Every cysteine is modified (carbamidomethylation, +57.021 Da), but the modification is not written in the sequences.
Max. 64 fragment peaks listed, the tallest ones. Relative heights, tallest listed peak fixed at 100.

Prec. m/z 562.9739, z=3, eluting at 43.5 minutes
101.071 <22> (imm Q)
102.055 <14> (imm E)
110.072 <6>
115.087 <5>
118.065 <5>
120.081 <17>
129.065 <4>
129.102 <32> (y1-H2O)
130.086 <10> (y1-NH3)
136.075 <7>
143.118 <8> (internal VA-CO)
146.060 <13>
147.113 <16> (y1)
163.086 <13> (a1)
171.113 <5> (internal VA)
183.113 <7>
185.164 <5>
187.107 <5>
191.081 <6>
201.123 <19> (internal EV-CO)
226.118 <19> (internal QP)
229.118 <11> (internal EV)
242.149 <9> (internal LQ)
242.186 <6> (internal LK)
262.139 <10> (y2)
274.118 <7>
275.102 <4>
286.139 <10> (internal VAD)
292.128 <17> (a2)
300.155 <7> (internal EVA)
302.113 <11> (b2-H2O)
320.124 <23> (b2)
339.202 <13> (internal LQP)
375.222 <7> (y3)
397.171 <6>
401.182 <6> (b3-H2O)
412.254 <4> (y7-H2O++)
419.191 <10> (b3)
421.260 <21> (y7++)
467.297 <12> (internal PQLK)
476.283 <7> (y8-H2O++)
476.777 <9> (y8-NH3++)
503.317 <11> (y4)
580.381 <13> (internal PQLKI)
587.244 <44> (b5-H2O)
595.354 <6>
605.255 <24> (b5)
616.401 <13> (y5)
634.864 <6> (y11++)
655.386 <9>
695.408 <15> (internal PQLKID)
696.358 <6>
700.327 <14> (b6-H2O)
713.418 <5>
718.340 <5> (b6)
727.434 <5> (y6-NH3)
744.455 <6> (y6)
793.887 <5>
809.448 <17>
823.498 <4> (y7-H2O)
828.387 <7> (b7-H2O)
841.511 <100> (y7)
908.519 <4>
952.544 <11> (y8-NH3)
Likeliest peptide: W[Trp->Kynurenin]EVADLQPQLKIDK
P(correct): 0.85
Close rivals: EW[Trp->Kynurenin]VADLQPQLKIDK, probability 0.05
These differ by one swap of neighbours.
Formula: C76H123N19O24
Calculated monoisotopic mass: 1685.8988 Da
Precursor error: +0.6 ppm
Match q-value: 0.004
Measured neutral mass: 1685.900 Da
Order not fixed by the main ion series: W1-E2, A4-D5

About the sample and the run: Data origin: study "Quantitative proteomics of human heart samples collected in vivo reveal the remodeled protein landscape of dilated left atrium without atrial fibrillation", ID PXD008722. Organism: Homo sapiens. Recorded for this sample: material: right atrium biopsy; clinical group: mitral valve regurgitation; fraction: 9. Proteins were subjected to digestion with trypsin. The spectra come from Q Exactive, and fragmentation was by HCD.